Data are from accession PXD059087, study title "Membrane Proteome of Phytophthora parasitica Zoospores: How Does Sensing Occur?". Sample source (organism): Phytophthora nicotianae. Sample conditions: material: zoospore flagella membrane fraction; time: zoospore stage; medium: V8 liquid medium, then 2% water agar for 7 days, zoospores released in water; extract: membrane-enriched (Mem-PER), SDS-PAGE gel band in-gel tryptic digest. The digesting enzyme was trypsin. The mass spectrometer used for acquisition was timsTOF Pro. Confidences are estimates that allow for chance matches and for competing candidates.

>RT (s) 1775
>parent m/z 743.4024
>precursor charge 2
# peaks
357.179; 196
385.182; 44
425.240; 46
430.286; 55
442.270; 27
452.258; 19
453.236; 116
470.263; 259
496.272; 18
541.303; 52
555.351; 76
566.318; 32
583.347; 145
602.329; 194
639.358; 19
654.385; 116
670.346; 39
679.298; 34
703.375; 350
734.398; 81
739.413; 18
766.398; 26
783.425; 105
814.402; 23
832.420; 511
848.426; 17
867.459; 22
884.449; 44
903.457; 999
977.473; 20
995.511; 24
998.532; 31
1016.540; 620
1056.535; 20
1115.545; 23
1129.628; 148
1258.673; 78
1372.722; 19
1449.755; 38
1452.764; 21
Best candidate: LNELLAETGDIAAR, probability 99%
Modifications: none
Monoisotopic mass: 1484.7835 Da
Bond coverage: 9 of 13
Residues the ladder does not order: G9-D10, I11-R14
Ion assignments:
  357.179 b3
  442.270 a4
  453.236 b4-17
  470.263 b4
  555.351 a5
  566.318 b5-17
  583.347 b5
  602.329 y6
  654.385 b6
  703.375 y7
  734.398 parent-18^2
  766.398 b7-17
  783.425 b7
  814.402 y8-18
  832.420 y8
  903.457 y9
  998.532 y10-18
  1016.540 y10
  1056.535 b10
  1129.628 y11
  1258.673 y12
  1372.722 y13